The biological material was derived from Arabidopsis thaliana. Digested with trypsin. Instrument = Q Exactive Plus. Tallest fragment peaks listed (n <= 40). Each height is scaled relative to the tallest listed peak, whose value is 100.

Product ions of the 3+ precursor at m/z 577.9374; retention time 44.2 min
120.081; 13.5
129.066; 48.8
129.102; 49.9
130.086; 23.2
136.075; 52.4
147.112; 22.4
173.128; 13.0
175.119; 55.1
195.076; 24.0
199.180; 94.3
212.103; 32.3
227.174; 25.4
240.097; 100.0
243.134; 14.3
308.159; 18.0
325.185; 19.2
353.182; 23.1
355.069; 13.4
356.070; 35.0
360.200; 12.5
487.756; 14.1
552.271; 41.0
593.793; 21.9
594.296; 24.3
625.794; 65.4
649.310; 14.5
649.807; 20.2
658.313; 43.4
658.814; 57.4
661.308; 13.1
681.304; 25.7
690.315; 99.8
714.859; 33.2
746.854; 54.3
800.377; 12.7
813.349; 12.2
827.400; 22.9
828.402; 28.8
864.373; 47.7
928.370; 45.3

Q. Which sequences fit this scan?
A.
1) (pyro)-QQLEM(ox)EREEEQKR, probability 99%

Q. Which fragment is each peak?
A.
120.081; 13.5 [n/a]
129.066; 48.8 [n/a]
129.102; 49.9 [n/a]
130.086; 23.2 [n/a]
136.075; 52.4 [n/a]
147.112; 22.4 [n/a]
173.128; 13.0 [n/a]
175.119; 55.1 [y1+]
195.076; 24.0 [n/a]
199.180; 94.3 [n/a]
212.103; 32.3 [a2+]
227.174; 25.4 [n/a]
240.097; 100.0 [b2+]
243.134; 14.3 [n/a]
308.159; 18.0 [n/a]
325.185; 19.2 [a3+]
353.182; 23.1 [b3+]
355.069; 13.4 [n/a]
356.070; 35.0 [n/a]
360.200; 12.5 [n/a]
487.756; 14.1 [y7++]
552.271; 41.0 [y8++]
593.793; 21.9 [y9-CH4SO++]
594.296; 24.3 [y9-CH4SO++ 13C]
625.794; 65.4 [y9++]
649.310; 14.5 [n/a]
649.807; 20.2 [n/a]
658.313; 43.4 [y10-CH4SO++]
658.814; 57.4 [y10-CH4SO++ 13C]
661.308; 13.1 [n/a]
681.304; 25.7 [y10-H2O++]
690.315; 99.8 [y10++]
714.859; 33.2 [y11-CH4SO++]
746.854; 54.3 [y11++]
800.377; 12.7 [n/a]
813.349; 12.2 [n/a]
827.400; 22.9 [n/a]
828.402; 28.8 [n/a]
864.373; 47.7 [n/a]
928.370; 45.3 [n/a]

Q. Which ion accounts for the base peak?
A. Peak at m/z 240.097, assigned b2+: the first 2 residues (QQ), charge 1+.

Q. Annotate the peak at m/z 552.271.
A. Assignment for m/z 552.271: y8++, i.e. the last 8 residues (EREEEQKR), charge 2+.

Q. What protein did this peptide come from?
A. Eukaryotic translation initiation factor 3 subunit A (TIF3A1, Q9LD55), residues 581 to 593 (shared; other genes: 3).

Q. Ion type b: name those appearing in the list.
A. b2 and b3.